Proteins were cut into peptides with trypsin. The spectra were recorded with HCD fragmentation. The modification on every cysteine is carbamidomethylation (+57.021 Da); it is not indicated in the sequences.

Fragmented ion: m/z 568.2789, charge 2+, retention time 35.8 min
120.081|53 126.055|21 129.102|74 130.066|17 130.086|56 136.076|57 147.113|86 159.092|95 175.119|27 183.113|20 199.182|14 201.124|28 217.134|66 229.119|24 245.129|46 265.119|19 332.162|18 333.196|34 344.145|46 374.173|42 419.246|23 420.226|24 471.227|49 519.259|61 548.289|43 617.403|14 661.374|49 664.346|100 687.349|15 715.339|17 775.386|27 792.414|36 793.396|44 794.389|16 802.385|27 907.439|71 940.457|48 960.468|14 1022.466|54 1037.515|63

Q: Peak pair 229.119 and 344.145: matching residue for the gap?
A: The separation is 115.026, consistent with aspartate (D) at residue mass 115.027.

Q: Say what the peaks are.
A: 175.119 = y1 +R, 419.246 = y3 +ML, 548.289 = y4 +E, 661.374 = y5 +L, 792.414 = y6 +M, 907.439 = y7 +D, 1022.466 = y8 +D, 229.119 = b2 +LD, 344.145 = b3 +D, 775.386 = y6-17, 201.124 = a2, 374.173 = internal-MLE

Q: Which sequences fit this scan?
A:
- LDDMLEMLR: 99%

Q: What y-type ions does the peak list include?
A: y1, y3, y4, y5, y6, y7 and y8.

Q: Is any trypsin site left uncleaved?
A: Zero.

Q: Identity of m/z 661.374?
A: mz=661.374; ion=y5; description=the last 5 residues (LEMLR), charge 1+